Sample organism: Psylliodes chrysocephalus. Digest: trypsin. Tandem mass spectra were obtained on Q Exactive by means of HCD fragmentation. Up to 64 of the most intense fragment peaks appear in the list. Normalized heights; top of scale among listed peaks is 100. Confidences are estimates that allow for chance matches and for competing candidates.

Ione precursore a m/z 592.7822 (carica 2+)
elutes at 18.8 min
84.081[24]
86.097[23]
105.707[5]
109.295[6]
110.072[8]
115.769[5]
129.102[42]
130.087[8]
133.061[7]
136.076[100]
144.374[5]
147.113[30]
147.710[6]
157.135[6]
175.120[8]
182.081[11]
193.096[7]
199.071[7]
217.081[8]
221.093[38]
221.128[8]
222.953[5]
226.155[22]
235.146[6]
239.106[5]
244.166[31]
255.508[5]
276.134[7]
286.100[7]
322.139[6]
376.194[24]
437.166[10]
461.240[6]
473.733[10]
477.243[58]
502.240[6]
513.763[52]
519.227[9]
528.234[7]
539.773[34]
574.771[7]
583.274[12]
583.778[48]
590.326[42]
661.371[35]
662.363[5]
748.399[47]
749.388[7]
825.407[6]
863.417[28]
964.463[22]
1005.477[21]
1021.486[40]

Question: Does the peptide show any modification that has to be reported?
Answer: No reportable modification.

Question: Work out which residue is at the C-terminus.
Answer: Arginine, i.e. R.

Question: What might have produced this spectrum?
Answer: {"YGTDSALTGGSR": "secure"}

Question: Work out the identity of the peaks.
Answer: {"175.120": "y1", "376.194": "y4", "477.243": "y5", "590.326": "y6", "661.371": "y7", "748.399": "y8", "863.417": "y9", "964.463": "y10", "1021.486": "y11", "221.093": "b2", "322.139": "b3", "437.166": "b4", "473.733": "y10-18^2+", "502.240": "y11-18^2+", "193.096": "a2", "583.778": "precursor-18^2+", "199.071": "internal TD-18", "217.081": "internal TD", "86.097": "imm L/I", "136.076": "imm Y"}